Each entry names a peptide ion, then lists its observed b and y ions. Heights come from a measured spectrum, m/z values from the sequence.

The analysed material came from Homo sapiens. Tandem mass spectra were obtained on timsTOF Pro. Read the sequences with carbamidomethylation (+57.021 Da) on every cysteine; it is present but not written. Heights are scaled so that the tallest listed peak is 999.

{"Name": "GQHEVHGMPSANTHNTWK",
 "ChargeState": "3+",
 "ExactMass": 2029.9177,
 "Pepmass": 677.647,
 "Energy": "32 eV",
 "peaks": {"1155.554": [335, "y10"],"1131.500": [627, "b11"],"1058.501": [554, "y9"],"971.469": [292, "y8"],"923.426": [512, "y16^2"],"900.432": [530, "y7"],"876.378": [999, "b8"],"799.350": [865, "b15^2"],"790.375": [713, "y14^2"],"786.389": [542, "y6"],"745.338": [372, "b7"],"742.328": [700, "b14^2"],"740.841": [420, "y13^2"],"688.316": [305, "b6"],"685.342": [615, "y5"],"673.799": [597, "b13^2"],"672.312": [274, "y12^2"],"623.275": [761, "b12^2"],"578.281": [414, "y10^2"],"551.257": [615, "b5"],"548.283": [140, "y4"],"530.735": [950, "b10^2"],"452.189": [627, "b4"],"450.720": [487, "y7^2"],"438.693": [767, "b8^2"],"434.240": [853, "y3"],"373.172": [639, "b7^2"]}}

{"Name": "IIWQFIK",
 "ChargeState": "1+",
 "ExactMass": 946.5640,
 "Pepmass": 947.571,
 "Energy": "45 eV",
 "peaks": {"801.466": [613, "b6"],"721.403": [999, "y5"],"688.382": [856, "b5"],"541.313": [176, "b4"],"535.324": [386, "y4"],"407.265": [571, "y3"]}}

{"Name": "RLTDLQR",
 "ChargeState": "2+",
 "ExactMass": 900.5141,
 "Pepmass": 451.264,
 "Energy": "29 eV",
 "peaks": {"745.420": [936, "y6"],"727.410": [344, "b6"],"632.336": [488, "y5"],"599.351": [433, "b5"],"531.289": [374, "y4"],"486.267": [999, "b4"],"416.262": [292, "y3"]}}

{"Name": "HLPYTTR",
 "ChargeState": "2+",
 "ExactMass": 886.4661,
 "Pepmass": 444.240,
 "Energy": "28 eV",
 "peaks": {"750.414": [278, "y6"],"637.330": [999, "y5"],"540.278": [334, "y4"],"377.214": [562, "y3"],"251.150": [387, "b2"]}}

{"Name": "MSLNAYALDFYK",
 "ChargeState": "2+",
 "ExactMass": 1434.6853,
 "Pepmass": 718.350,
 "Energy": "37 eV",
 "peaks": {"1104.536": [207, "y9"],"990.493": [650, "y8"],"919.456": [490, "y7"],"756.393": [302, "y6"],"751.344": [999, "b7"],"685.356": [650, "y5"],"572.271": [434, "y4"],"517.244": [744, "b5"],"446.207": [575, "b4"]}}